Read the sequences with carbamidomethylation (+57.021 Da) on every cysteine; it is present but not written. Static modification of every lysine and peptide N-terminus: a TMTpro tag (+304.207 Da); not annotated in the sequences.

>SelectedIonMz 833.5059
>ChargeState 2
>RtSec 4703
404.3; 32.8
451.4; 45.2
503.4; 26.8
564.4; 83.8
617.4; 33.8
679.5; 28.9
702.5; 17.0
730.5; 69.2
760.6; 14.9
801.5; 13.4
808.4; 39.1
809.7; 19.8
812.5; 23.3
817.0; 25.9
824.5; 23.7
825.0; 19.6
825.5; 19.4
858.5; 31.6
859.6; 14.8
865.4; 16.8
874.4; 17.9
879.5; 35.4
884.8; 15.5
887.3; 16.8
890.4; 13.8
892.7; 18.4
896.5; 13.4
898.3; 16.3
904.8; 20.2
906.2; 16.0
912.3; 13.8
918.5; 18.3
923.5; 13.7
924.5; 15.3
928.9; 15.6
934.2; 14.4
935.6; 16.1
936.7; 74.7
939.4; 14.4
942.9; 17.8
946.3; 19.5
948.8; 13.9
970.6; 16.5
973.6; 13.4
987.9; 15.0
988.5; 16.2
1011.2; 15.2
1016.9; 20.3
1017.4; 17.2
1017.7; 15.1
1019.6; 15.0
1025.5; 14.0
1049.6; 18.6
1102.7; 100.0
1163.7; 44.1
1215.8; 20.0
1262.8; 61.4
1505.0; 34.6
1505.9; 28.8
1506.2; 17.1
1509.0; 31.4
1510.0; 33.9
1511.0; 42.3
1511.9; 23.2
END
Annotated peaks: 451.4 = y1, 564.4 = y2, 679.5 = y3, 808.4 = y4, 879.5 = y5, 936.7 = y6, 1049.6 = y7, 1163.7 = y8, 1262.8 = y9, 404.3 = b1, 503.4 = b2, 617.4 = b3, 730.5 = b4, 858.5 = b6, 1102.7 = b8, 1215.8 = b9, 970.6 = b7-NH3, 702.5 = a4, 824.5 = precursor-H2O 2+, 859.6 = b6 M+1
Call: VVNIGAEDLK
Certainty: very high, 99%
Modified residues: only the fixed ones; Chemical formula: C62[13C]14H130N14[15N]4O22; Theoretical neutral mass: 1664.9958 Da; Precursor error: +0.9 ppm; Explained intensity: 50%; Cleavages seen: 9 of 9; Residues whose order the peaks leave open: none

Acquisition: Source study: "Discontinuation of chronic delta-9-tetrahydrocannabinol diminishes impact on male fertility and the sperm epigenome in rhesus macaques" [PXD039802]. Species of origin: Macaca mulatta. Conditions of this sample: run type: fraction series; material: seminal fluid; mixed conditions: pre-THC, moderate THC, heavy THC and post-discontinuation samples plus pooled reference. The digest was prepared with trypsin. Acquired on Orbitrap Fusion. Fragment m/z values are accurate only to about 0.5.